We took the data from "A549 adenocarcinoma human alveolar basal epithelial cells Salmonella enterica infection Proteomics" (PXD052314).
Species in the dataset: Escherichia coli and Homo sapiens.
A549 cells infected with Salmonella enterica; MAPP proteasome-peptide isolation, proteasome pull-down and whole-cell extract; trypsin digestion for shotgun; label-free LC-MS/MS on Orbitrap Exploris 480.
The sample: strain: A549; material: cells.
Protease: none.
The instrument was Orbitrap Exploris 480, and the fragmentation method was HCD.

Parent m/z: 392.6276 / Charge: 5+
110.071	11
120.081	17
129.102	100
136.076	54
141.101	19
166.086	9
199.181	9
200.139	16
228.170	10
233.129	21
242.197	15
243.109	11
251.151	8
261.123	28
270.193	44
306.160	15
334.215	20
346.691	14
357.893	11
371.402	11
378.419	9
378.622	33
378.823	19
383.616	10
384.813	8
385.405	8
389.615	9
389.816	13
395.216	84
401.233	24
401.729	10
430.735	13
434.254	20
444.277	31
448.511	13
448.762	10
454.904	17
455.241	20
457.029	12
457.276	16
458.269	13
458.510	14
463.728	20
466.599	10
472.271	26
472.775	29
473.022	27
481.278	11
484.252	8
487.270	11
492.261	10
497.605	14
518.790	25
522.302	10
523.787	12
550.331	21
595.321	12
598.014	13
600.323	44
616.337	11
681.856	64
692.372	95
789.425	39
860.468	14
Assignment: APSTM[Oxidation]KIKIIAPPERKY (0.90)
Mods: oxidation on M5
Precursor error: -0.3 ppm
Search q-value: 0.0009
Precursor neutral mass: 1958.102 Da
Annotated peaks: y4+ (595.321); y5+ +P (692.372); y5++ (346.691); y6+ +P (789.425); y6++ (395.216); y7+ +A (860.468); y7++ (430.735); y8++ +I (487.270); y16^5 (378.419); b10++ (550.331); a2+ (141.101); Imm-Y (136.076)